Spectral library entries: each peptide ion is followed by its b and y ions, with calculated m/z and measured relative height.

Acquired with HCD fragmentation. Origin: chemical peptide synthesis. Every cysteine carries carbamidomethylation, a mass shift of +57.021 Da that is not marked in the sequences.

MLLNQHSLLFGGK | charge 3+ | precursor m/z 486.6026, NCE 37
147.113(340) <y1>
204.134(460) <y2>
245.132(320) <b2>
261.156(999) <y3>
408.224(879) <y4>
429.745(260) <y8 2+>
521.308(410) <y5>
550.796(230) <y10 2+>
599.326(50) <b10 2+>
607.338(190) <y11 2+>
634.392(270) <y6>
663.880(60) <y12 2+>
721.424(799) <y7>
858.483(539) <y8>
986.542(60) <y9>
1100.585(110) <y10>

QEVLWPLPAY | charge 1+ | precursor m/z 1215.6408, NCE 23
350.171(220) <y3>
357.177(40) <b3>
470.261(110) <b4>
560.308(999) <y5>
656.340(410) <b5>
746.387(300) <y6>
753.393(70) <b6>
859.471(80) <y7>
866.477(490) <b7>
958.540(20) <y8>
963.530(20) <b8>
1034.567(100) <b9>

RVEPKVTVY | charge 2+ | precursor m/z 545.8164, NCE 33
182.081(250) <y1>
256.177(60) <b2>
281.150(340) <y2>
305.687(100) <b5 2+>
355.221(360) <b6 2+>
382.197(50) <y3>
385.219(829) <b3>
405.745(689) <b7 2+>
455.279(549) <b8 2+>
482.272(140) <b4>
610.367(999) <b5>
706.413(70) <y6>
709.436(999) <b6>
810.483(310) <b7>
909.552(60) <b8>

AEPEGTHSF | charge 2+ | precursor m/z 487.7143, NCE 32
166.086(60) <y1>
201.087(230) <b2>
253.118(120) <y2>
387.674(999) <y7 2+>
390.177(120) <y3>
491.225(30) <y4>
548.246(220) <y5>
677.289(190) <y6>
774.342(490) <y7>

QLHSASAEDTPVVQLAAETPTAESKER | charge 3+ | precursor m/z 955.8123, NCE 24
379.209(222) <b3>
509.762(222) <y9 2+>
537.278(111) <b5>
609.802(111) <y11 2+>
618.796(333) <b12 2+>
645.320(111) <y12 2+>
668.331(333) <b13 2+>
732.360(444) <b14 2+>
788.902(333) <b15 2+>
815.426(222) <y15 2+>
824.420(333) <b16 2+>
859.939(111) <b17 2+>
913.486(222) <y17 2+>
917.469(999) <y8>
924.460(222) <b18 2+>
964.010(222) <y18 2+>
974.984(111) <b19 2+>
1018.516(444) <y9>
1040.464(222) <b10>
1086.045(222) <y20 2+>
1121.563(222) <y21 2+>
1147.559(444) <y10>
1165.079(333) <y22 2+>
1200.598(333) <y23 2+>
1218.596(666) <y11>
1236.585(111) <b12>
1244.114(444) <y24 2+>
1289.633(555) <y12>
1312.644(111) <y25 2+>
1335.654(111) <b13>
1402.717(222) <y13>
1530.776(111) <y14>

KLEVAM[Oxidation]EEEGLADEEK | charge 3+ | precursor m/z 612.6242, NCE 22
147.113(67) <y1>
276.155(33) <y2>
344.689(133) <b6 2+>
371.229(100) <b3>
381.187(133) <y7 2+>
405.198(33) <y3>
409.210(100) <b7 2+>
445.709(133) <y8 2+>
470.297(166) <b4>
473.731(500) <b8 2+>
520.225(333) <y4>
538.252(366) <b9 2+>
541.334(233) <b5>
566.763(266) <b10 2+>
591.262(932) <y5>
623.305(266) <b11 2+>
658.824(67) <b12 2+>
683.788(100) <y12 2+>
688.370(233) <b6>
704.346(233) <y6>
761.368(999) <y7>
817.412(333) <b7>
890.410(666) <y8>
946.455(266) <b8>
1019.453(100) <y9>
1075.498(100) <b9>
1132.519(200) <b10>

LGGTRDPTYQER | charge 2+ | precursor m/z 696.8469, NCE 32
171.113(40) <b2>
175.119(320) <y1>
228.134(20) <b3>
304.162(10) <y2>
432.220(20) <y3>
485.283(50) <b5>
583.283(80) <y9 2+>
595.283(40) <y4>
600.310(749) <b6>
611.794(20) <y10 2+>
640.305(20) <y11 2+>
793.384(999) <y6>
798.410(80) <b8>
908.411(150) <y7>
961.474(110) <b9>
1089.532(80) <b10>
1218.575(140) <b11>

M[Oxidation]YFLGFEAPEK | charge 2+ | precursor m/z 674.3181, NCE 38
147.113(140) <y1>
276.155(110) <y2>
311.106(370) <b2>
373.208(999) <y3>
444.245(320) <y4>
458.174(380) <b3>
573.288(60) <y5>
720.356(40) <y6>
777.378(160) <y7>
890.462(90) <y8>
1037.530(60) <y9>

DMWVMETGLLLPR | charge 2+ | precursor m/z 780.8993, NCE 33
175.119(60) <y1>
247.075(130) <b2>
272.172(380) <y2>
385.256(260) <y3>
433.154(470) <b3>
498.340(120) <y4>
532.222(160) <b4>
611.424(60) <y5>
663.263(30) <b5>
668.445(270) <y6>
769.493(330) <y7>
792.305(20) <b6>
898.536(410) <y8>
950.375(10) <b8>
1029.576(999) <y9>
1063.459(20) <b9>
1128.645(470) <y10>
1314.724(50) <y11>

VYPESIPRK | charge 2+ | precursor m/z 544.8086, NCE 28
147.113(30) <y1>
263.139(70) <b2>
400.267(30) <y3>
413.743(999) <y7 2+>
495.274(80) <y8 2+>
600.383(100) <y5>
729.425(50) <y6>
826.478(310) <y7>

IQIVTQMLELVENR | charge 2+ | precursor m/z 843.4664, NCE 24
175.119(40) <y1>
242.150(999) <b2>
289.162(120) <y2>
355.234(629) <b3>
418.204(400) <y3>
454.302(250) <b4>
517.273(240) <y4>
555.350(80) <b5>
616.819(40) <y10 2+>
630.357(240) <y5>
683.409(100) <b6>
722.895(70) <y12 2+>
759.400(330) <y6>
786.924(40) <y13 2+>
814.449(140) <b7>
872.484(320) <y7>
927.533(80) <b8>
1003.524(370) <y8>
1056.576(110) <b9>
1131.583(310) <y9>
1169.660(80) <b10>
1232.630(839) <y10>
1268.728(60) <b11>
1331.699(559) <y11>
1444.783(519) <y12>

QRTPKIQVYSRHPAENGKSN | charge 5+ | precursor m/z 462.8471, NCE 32
133.061(120) <y1>
220.093(90) <y2>
242.154(40) <b6 3+>
285.167(50) <b2>
306.185(20) <b5 2+>
348.188(40) <y3>
362.727(100) <b6 2+>
386.215(70) <b3>
405.209(130) <y4>
408.696(140) <y8 2+>
426.756(60) <b7 2+>
453.261(240) <b11 3+>
476.290(60) <b8 2+>
483.267(30) <b4>
498.948(999) <b12 3+>
519.252(130) <y5>
529.594(10) <y14 3+>
531.299(60) <b13 3+>
554.978(110) <b14 3+>
597.992(70) <b15 3+>
598.792(40) <y11 2+>
611.362(170) <b5>
636.006(20) <b16 3+>
648.295(100) <y6>
655.013(30) <b17 3+>
679.389(340) <b11 2+>
719.332(50) <y7>
724.446(30) <b6>
729.858(10) <y13 2+>
747.918(80) <b12 2+>